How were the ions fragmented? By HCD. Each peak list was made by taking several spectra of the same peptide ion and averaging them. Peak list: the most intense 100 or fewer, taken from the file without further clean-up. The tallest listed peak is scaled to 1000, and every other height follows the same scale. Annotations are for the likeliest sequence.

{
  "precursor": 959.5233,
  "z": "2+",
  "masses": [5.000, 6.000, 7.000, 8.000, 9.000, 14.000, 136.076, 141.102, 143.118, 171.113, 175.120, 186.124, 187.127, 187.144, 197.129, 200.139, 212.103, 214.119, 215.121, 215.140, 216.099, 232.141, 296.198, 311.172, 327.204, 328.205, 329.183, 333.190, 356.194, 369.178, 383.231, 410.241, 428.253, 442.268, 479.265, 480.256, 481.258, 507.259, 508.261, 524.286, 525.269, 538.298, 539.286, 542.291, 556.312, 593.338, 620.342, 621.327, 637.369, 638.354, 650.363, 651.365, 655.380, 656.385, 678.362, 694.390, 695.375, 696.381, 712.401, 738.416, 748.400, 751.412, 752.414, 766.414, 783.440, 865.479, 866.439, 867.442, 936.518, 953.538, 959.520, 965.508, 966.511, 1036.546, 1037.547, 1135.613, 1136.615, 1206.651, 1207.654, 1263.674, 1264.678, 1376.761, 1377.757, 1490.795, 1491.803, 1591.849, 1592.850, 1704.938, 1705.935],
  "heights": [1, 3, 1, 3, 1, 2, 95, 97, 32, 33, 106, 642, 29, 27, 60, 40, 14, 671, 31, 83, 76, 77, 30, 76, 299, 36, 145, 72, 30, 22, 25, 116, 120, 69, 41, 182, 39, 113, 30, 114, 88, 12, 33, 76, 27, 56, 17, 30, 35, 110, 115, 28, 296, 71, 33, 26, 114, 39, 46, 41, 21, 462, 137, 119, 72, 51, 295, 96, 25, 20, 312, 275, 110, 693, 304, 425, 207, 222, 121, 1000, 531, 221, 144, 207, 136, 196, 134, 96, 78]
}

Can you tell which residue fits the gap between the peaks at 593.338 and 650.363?
The gap is 57.025, which matches glycine (G), residue mass 57.021.

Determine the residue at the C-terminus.
Arginine (R).

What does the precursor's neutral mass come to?
The expression (m/z − 1.00728) × 2 evaluates to 1917.032 Da.

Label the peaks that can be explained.
175.120 [y1], 232.141 [y2], 333.190 [y3], 480.256 [y4], 593.338 [y5], 650.363 [y6], 751.412 [y7], 866.439 [y8], 965.508 [y9], 1036.546 [y10], 1135.613 [y11], 1206.651 [y12], 1263.674 [y13], 1376.761 [y14], 1490.795 [y15], 1591.849 [y16], 1704.938 [y17], 214.119 [b2], 327.204 [b3], 428.253 [b4], 542.291 [b5], 655.380 [b6], 712.401 [b7], 783.440 [b8], 953.538 [b10], 410.241 [b4-H2O], 524.286 [b5-H2O], 525.269 [b5-NH3], 637.369 [b6-H2O], 638.354 [b6-NH3], 694.390 [b7-H2O], 695.375 [b7-NH3], 766.414 [b8-NH3], 865.479 [b9-NH3], 936.518 [b10-NH3], 186.124 [a2], 959.520 [precursor++], 143.118 [internal LG-CO], 171.113 [internal LG], 187.144 [internal LT-CO], 197.129 [internal LT-H2O], 215.140 [internal LT], 216.099 [internal TN], 311.172 [internal LTN-H2O], 329.183 [internal LTN], 356.194 [internal NLGA], 442.268 [internal LTNL], 187.127 [a2 13C], 215.121 [b2 13C], 328.205 [b3 13C], 481.258 [y4 13C], 651.365 [y6 13C], 656.385 [b6 13C], 696.381 [b7-NH3 13C], 752.414 [y7 13C], 867.442 [y8 13C], 966.511 [y9 13C], 1037.547 [y10 13C], 1136.615 [y11 13C], 1207.654 [y12 13C], 1264.678 [y13 13C], 1377.757 [y14 13C], 1491.803 [y15 13C], 1592.850 [y16 13C], 1705.935 [y17 13C]

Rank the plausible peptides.
- (cam)-GVLTNLGAVAVDTGIFTGR	confident

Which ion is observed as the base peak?
The peak at m/z 1263.674 comes from y13, that is, the last 13 residues (GAVAVDTGIFTGR), charge 1+.

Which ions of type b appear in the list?
b2, b3, b4, b5, b6, b7, b8 and b10.

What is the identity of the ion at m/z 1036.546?
The peak at m/z 1036.546 is y10: the last 10 residues (AVDTGIFTGR), charge 1+.

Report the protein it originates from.
Phosphoenolpyruvate carboxykinase (ATP) (pckA, P22259), residues 47 to 65.